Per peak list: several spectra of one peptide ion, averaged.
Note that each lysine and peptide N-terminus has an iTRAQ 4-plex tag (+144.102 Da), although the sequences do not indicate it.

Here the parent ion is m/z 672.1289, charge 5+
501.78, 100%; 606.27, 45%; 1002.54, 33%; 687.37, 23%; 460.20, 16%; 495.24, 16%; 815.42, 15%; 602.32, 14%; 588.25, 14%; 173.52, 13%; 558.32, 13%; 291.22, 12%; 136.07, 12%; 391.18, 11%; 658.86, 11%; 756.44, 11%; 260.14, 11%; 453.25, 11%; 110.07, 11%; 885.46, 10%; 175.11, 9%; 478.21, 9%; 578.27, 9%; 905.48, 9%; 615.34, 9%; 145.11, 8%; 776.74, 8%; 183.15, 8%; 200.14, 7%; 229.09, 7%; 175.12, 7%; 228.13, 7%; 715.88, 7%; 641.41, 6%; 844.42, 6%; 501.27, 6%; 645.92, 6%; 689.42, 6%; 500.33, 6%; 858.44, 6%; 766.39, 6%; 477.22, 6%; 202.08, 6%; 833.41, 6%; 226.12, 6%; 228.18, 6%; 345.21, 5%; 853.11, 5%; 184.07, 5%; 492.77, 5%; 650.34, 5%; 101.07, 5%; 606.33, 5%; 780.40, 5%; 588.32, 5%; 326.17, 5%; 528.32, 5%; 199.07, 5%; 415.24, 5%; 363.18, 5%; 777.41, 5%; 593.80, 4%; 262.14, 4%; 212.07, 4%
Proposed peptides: {"DMSQPLDKINEQS(+79.97)EGSNLPSEQNKR": 0.80, "DMSQPLDKINEQSEGS(+79.97)NLPSEQNKR": 0.15}
Fragment matches (first sequence):
- y7++, 501.78
- b4, 606.27
- y7, 1002.54
- y11++, 687.37
- b3-H2O, 460.20
- b8++, 602.32
- b4-H2O, 588.25
- y8++, 558.32
- b2, 391.18
- b9++, 658.86
- b1, 260.14
- y6++, 453.25
- y20+++, 885.46
- b3, 478.21
- a4, 578.27
- y6, 905.48
- y9++, 615.34
- cleaved tag, 145.11
- internal IN-CO, 200.14
- y1, 175.12
- internal IN, 228.13
- b10++, 715.88
- b12++, 844.42
- y4, 689.42
- internal KIN, 500.33
- internal SN, 202.08
- internal QP, 226.12
- y4++, 345.21
- internal SN-H2O, 184.07
- y7-H2O++, 492.77
- b9-NH3++, 650.34
- Q immonium, 101.07
- y9-H2O++, 606.33
- b11++, 780.40
- internal PLD, 326.17
- a2, 363.18
- b8-NH3++, 593.80

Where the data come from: The sample is from Plasmodium falciparum. Frag. method: HCD.